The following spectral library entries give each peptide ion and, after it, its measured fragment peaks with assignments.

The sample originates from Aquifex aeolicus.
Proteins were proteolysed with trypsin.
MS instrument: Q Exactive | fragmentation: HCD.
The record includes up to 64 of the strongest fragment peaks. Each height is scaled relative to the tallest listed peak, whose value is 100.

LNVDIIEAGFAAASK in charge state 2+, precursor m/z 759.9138
-----
[1347.678,8]
[1307.664,7]
[1291.689,20] "y13"
[1220.632,8]
[1218.636,12]
[1192.621,49] "y12"
[1105.552,39]
[1077.594,26] "y11"
[1008.554,4]
[992.468,42]
[964.509,88] "y10"
[959.501,4]
[946.472,6]
[877.443,14]
[851.425,62] "y9"
[845.482,5]
[833.415,8] "y9-18"
[748.400,12]
[732.403,6]
[722.383,41] "y8"
[660.334,4]
[651.347,33] "y7"
[635.314,13]
[619.321,5]
[618.290,5]
[594.325,7] "y6"
[555.315,17] "b5"
[547.253,5]
[538.286,8] "b5-17"
[527.321,10] "a5"
[510.295,7]
[506.272,33]
[489.245,7]
[471.243,5] "internal DIIE"
[456.245,8]
[447.256,15] "y5"
[442.229,47] "b4"
[425.202,18] "b4-17"
[418.207,5]
[413.238,14]
[376.219,17] "y4"
[342.203,8] "internal DII"
[329.146,20] "internal NVD"
[328.185,8] "internal VDI"
[327.202,15] "b3"
[305.182,11] "y3"
[300.190,4]
[300.156,40]
[282.180,8]
[243.134,10] "internal IE"
[234.145,9] "y2"
[229.118,10] "internal DI"
[228.134,100] "b2"
[215.139,13] "internal IE-28"
[214.119,10] "internal NV"
[211.108,16] "b2-17"
[201.123,5] "internal DI-28"
[200.139,9] "a2"
[199.180,4]
[197.128,6]
[186.123,6] "internal NV-28"
[185.165,6]
[183.113,11]
[171.113,30]
-----
ID confidence: 0.99

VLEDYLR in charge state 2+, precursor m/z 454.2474
-----
[808.421,39] "y6"
[794.398,4]
[695.336,100] "y5"
[694.355,5]
[678.319,5]
[677.328,8] "y5-18"
[566.292,23] "y4"
[531.317,4]
[451.268,26] "y3"
[389.874,3]
[345.209,3]
[344.818,3]
[283.192,3]
[271.177,3] "y2-17"
[265.120,4]
[251.102,10]
[249.122,5]
[239.113,3]
[215.139,4]
[213.160,15] "b2"
[200.140,4]
[197.128,5]
[187.144,5]
[187.108,4]
[185.165,65] "a2"
[175.119,20] "y1"
[159.077,6]
[157.134,6]
[156.077,6]
-----
ID confidence: 0.99